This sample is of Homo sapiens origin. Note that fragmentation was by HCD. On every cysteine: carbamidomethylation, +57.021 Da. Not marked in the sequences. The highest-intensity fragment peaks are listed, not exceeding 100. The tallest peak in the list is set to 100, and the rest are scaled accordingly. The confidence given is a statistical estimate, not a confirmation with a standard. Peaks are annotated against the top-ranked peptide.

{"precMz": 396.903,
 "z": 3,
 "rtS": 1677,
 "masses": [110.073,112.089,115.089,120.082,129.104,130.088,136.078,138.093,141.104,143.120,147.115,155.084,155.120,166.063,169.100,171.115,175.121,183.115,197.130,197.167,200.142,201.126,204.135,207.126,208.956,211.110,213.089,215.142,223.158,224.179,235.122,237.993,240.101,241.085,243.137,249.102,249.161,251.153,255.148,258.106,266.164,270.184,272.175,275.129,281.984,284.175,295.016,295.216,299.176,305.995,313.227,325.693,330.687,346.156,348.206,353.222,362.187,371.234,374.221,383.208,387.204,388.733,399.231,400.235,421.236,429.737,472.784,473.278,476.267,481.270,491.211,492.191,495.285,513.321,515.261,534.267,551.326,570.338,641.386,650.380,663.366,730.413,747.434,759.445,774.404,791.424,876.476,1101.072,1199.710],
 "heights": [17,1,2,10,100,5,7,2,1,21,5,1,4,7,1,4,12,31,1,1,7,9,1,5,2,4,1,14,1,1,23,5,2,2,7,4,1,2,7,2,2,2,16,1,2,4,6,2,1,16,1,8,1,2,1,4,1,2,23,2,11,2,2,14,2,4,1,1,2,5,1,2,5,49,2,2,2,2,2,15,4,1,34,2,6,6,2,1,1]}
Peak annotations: 175.121 (y1) | 272.175 (y2) | 400.235 (y3) | 513.321 (y4) | 650.380 (y5) | 325.693 (y5^2) | 747.434 (y6) | 374.221 (y6^2) | 876.476 (y7) | 495.285 (y8^2) | 200.142 (b2) | 313.227 (b3) | 255.148 (y2-17) | 383.208 (y3-17) | 730.413 (y6-17) | 429.737 (y7-18^2) | 183.115 (b2-17) | 295.216 (b3-18) | 207.126 (int. PH-28) | 215.142 (int. LE-28) | 223.158 (int. HL-28) | 235.122 (int. PH) | 243.137 (int. LE) | 251.153 (int. HL) | 348.206 (int. PHL) | 353.222 (int. KLE-18) | 371.234 (int. KLE) | 476.267 (int. PHLQ) | 110.073 (imm H) | 112.089 (imm R-17)
Sequence: AKLEPHLQPR [secure]
PTMs: none
Intensity explained: 51%
Backbone bonds with an ion: 8 of 9
Protein's organism: Homo sapiens
Measured neutral mass: 1187.687 Da
Order not fixed by the main ion series: A1-K2